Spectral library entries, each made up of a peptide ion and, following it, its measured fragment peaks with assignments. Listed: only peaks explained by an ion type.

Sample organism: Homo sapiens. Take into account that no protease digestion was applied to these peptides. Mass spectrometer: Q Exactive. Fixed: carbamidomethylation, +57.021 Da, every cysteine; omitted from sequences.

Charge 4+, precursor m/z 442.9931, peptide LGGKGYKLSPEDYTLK
102.055	14% imm(E)
129.102	100% y1-H2O
130.086	14% y1-NH3
136.075	61% imm(Y)
143.118	57% a2
147.112	19% y1
171.113	25% b2
260.196	10% y2
361.243	15% y3
524.306	17% y4
639.336	22% y5
750.362	7% y6-H2O
865.429	18% y7
1245.653	19% b12
1637.851	21% y15-H2O
1655.860	37% y15
Probability: 0.99

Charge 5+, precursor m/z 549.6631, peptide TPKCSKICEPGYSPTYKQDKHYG
102.055	7% imm(E)
110.071	10% imm(H)
127.086	4% int(PG-CO)
136.075	47% imm(Y)
155.081	4% int(PG)
171.113	5% a2
181.097	3% b2-H2O
185.093	3% int(SP)
199.107	5% b2
226.154	4% int(PK)
239.101	5% y2
376.160	7% y3
503.565	4% b13+++
504.253	5% y4
519.757	4% y8++
702.819	4% b12-NH3++
875.424	4% y7
975.460	5% b8
1104.523	31% b9
1139.545	14% y9
1218.607	8% y10-H2O
1236.599	100% y10
1240.581	7% b11-H2O
1258.592	63% b11
1323.627	36% y11
1393.645	12% a12
1421.646	32% b12
Probability: 0.99